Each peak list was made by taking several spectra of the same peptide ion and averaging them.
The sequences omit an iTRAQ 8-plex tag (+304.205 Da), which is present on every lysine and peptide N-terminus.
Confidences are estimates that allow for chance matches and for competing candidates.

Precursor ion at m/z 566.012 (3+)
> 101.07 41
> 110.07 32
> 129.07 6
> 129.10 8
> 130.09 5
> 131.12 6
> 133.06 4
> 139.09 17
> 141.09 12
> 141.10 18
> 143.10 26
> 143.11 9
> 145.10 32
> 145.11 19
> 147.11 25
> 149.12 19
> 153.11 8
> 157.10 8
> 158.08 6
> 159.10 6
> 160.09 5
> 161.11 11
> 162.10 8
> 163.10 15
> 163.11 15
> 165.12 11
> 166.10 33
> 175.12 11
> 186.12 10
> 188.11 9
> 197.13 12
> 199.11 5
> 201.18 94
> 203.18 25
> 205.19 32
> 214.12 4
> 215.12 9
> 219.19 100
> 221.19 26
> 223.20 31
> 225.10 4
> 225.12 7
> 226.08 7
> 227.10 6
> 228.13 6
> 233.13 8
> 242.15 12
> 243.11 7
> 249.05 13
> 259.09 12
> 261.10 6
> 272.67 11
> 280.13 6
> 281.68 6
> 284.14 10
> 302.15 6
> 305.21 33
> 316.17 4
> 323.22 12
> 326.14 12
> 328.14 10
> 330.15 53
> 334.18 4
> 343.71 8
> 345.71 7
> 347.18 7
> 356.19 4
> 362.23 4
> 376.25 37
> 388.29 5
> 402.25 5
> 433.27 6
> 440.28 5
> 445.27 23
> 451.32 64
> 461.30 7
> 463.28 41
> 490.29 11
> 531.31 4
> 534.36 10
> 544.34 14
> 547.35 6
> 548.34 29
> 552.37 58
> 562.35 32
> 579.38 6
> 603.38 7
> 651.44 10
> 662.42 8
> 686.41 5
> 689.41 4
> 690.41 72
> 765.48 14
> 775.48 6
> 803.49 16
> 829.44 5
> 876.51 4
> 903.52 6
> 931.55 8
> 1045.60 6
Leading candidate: ASVQLQNVTK
P(correct): 99%
Not ruled out: -
Mods: only the fixed ones
Calculated monoisotopic mass: 1695.0140 Da
Intensity explained: 31%
Protein match: Maltose/maltodextrin import ATP-binding protein MalK (malK, P68187)
Protein positions: 2-11
Fragment annotation:
* 101.07 = Q immonium
* 305.21 = tag ion
* 356.19 = int LQN
* 376.25 = b(1)
* 445.27 = b(2)-H2O
* 451.32 = y(1)
* 463.28 = b(2)
* 534.36 = a(3)
* 544.34 = b(3)-H2O
* 552.37 = y(2)
* 562.35 = b(3)
* 651.44 = y(3)
* 662.42 = a(4)
* 690.41 = b(4)
* 765.48 = y(4)
* 803.49 = b(5)
* 876.51 = y(5)-NH3
* 931.55 = b(6)
* 1045.60 = b(7)

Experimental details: This sample is of Escherichia coli origin. These are HCD spectra.